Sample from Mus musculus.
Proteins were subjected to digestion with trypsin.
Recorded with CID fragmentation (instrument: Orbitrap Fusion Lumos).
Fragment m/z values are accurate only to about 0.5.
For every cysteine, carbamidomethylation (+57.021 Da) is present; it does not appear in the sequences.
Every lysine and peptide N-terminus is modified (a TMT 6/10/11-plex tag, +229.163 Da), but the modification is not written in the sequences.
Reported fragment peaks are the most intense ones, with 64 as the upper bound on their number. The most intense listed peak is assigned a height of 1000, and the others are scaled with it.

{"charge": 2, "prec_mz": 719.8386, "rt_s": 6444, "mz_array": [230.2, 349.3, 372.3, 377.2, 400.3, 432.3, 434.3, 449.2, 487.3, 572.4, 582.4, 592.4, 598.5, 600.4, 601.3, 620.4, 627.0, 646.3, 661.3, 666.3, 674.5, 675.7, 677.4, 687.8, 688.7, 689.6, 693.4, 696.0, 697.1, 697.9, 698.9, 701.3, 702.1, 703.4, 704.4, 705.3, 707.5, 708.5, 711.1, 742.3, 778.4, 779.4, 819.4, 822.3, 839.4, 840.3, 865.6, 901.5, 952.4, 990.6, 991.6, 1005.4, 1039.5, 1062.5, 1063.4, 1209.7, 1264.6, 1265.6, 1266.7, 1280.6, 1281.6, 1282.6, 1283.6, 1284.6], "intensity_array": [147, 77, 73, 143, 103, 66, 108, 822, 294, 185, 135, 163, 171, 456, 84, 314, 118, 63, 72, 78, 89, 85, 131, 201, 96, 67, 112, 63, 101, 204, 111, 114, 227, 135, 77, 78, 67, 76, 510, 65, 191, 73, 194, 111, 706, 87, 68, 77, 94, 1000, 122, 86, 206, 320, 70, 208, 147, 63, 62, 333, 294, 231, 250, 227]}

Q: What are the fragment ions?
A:
990.6: b7
449.2: y3
711.1: parent-H2O 2+
1062.5: y9
620.4: b3
819.4: y7
778.4: b5
592.4: a3
1264.6: b9
377.2: b1
703.4: b4-H2O
991.6: b7 isotope
701.3: y6-NH3
693.4: a4
434.3: b2
1005.4: y8
349.3: a1
779.4: b5 isotope
661.3: y5
1063.4: y9 isotope
432.3: y3-NH3
1265.6: b9 isotope

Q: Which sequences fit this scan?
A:
  FGWTGPDCNR (99%)

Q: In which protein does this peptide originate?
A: L-dopachrome tautomerase (Dct, P29812), residues 111 to 120.